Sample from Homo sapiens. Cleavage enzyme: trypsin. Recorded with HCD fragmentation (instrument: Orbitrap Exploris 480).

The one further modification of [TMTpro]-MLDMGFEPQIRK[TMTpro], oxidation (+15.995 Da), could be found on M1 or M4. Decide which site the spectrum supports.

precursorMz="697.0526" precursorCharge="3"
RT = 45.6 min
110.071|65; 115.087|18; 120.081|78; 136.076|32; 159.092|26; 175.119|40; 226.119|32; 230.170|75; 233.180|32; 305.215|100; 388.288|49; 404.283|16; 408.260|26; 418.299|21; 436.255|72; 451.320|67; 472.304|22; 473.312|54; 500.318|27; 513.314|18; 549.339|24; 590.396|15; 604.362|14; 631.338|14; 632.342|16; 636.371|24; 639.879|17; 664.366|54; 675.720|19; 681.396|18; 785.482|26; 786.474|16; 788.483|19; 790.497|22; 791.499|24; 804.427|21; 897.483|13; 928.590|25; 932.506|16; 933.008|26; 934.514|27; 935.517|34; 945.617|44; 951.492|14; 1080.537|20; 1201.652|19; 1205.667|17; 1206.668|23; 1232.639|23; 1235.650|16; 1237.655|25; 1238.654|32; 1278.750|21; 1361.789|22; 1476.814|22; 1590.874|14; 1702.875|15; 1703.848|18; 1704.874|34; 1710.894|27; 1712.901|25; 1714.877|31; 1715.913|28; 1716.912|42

On the basis of b1 at 436.255, b2 at 549.339 and b3 at 664.366, the site that fits is M4, not M1. The modified site is M4, giving [TMTpro]-MLDM[Oxidation]GFEPQIRK[TMTpro].

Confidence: firm
Annotated peaks: {"305.215": "intact tag", "120.081": "imm(F)", "436.255": "b1", "451.320": "y1", "473.312": "y5²⁺", "664.366": "b3", "945.617": "y5", "408.260": "a1", "928.590": "y5-NH3", "549.339": "b2", "636.371": "a3", "1476.814": "y10-CH4SO", "1361.789": "y9-CH4SO", "1278.750": "y8", "804.427": "b5-CH4SO", "1080.537": "b7-CH4SO", "675.720": "precursor-CH4SO³⁺", "639.879": "y8²⁺", "590.396": "y2-NH3", "951.492": "b6-CH4SO"}